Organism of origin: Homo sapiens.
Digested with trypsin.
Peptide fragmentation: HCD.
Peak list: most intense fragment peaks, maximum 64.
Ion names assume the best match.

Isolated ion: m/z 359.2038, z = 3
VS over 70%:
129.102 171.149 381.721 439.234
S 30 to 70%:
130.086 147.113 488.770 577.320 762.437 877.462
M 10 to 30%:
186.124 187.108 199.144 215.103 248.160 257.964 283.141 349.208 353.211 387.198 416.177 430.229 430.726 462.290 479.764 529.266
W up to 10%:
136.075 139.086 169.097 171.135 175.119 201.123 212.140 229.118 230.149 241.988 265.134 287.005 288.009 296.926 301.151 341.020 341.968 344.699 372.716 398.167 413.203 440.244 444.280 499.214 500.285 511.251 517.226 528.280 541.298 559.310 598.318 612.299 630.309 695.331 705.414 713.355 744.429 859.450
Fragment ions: 129.10 -> y1-H2O, 130.09 -> y1-NH3, 147.11 -> y1, 171.15 -> a2, 186.12 -> GK internal, 187.11 -> VD-CO internal, 199.14 -> b2, 201.12 -> DL-CO internal, 215.10 -> VD internal, 229.12 -> DL internal, 230.15 -> y2-H2O, 248.16 -> y2, 301.15 -> DGK internal, 344.70 -> y6-NH3++, 349.21 -> y3, 353.21 -> y6++, 372.72 -> y7-H2O++, 381.72 -> y7++, 416.18 -> DGKD internal, 430.23 -> y8-H2O++, 430.73 -> y8-NH3++, 439.23 -> y8++, 444.28 -> y4-H2O, 462.29 -> y4, 479.76 -> y9-H2O++, 488.77 -> y9++, 559.31 -> y5-H2O, 577.32 -> y5, 705.41 -> y6, 744.43 -> y7-H2O, 762.44 -> y7, 859.45 -> y8-H2O, 877.46 -> y8
Candidate: VVDGKDLTTK
Conf.: 0.99
Share of listed intensity explained: 84%
Source protein: Fanconi anemia group D2 protein (FANCD2, Q9BXW9)
Taxon: Homo sapiens